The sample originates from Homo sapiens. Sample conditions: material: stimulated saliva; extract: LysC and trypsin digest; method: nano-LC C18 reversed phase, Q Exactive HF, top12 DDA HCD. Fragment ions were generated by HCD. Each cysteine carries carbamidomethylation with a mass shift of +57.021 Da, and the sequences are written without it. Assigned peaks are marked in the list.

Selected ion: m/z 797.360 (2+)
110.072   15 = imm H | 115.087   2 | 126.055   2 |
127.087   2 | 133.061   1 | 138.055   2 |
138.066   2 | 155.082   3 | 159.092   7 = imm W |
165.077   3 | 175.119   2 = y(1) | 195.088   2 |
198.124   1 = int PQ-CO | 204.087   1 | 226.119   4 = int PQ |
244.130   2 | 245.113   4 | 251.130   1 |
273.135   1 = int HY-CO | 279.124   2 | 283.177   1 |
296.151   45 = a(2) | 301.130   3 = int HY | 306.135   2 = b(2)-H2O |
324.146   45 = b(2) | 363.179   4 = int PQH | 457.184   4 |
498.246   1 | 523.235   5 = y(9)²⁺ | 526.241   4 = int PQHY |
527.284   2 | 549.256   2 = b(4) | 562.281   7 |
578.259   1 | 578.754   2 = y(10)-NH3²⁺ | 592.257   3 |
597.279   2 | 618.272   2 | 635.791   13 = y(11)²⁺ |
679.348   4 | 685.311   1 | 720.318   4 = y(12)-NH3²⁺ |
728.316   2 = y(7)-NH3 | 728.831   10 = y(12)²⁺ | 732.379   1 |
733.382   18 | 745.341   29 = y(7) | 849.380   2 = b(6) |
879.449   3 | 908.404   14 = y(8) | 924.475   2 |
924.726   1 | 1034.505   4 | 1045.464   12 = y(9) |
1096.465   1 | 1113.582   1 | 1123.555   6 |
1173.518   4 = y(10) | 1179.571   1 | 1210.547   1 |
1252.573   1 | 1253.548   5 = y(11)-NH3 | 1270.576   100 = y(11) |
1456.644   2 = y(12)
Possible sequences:
1. HWPQHYPACGGQR: confident
Modified residues: only the fixed ones
Backbone bonds with an ion: 7 of 12
Precursor neutral mass: 1592.705 Da
Stretches of unproven order: P7-Q12